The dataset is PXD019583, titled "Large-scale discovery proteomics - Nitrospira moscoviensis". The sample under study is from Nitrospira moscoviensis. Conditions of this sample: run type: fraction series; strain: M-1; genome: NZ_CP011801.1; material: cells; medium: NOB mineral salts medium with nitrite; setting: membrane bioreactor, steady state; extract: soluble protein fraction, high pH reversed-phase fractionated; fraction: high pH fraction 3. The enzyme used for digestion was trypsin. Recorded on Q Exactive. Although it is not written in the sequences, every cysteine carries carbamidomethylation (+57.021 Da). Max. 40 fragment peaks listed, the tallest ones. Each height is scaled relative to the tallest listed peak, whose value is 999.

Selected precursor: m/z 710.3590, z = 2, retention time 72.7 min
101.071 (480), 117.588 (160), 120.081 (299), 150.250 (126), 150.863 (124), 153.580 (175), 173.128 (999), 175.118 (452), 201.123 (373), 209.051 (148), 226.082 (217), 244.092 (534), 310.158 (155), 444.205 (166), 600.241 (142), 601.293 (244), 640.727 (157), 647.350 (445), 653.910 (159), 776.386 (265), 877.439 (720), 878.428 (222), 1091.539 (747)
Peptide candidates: {"SIQDVTEEVMLR": "near certain"}
Explained intensity: 72%
Cleavages seen: 7 of 11
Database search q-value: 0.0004
From protein: Carbamoyltransferase (NITMOv2_0344, A0A0K2G849)
Location: 282-293
Ion assignments: 101.071 = Imm-Q | 173.128 = a2 | 175.118 = y1 | 201.123 = b2 | 244.092 = internal-QD | 444.205 = b4 | 601.293 = y10-H2O 2+ | 647.350 = y5 | 776.386 = y6 | 877.439 = y7 | 1091.539 = y9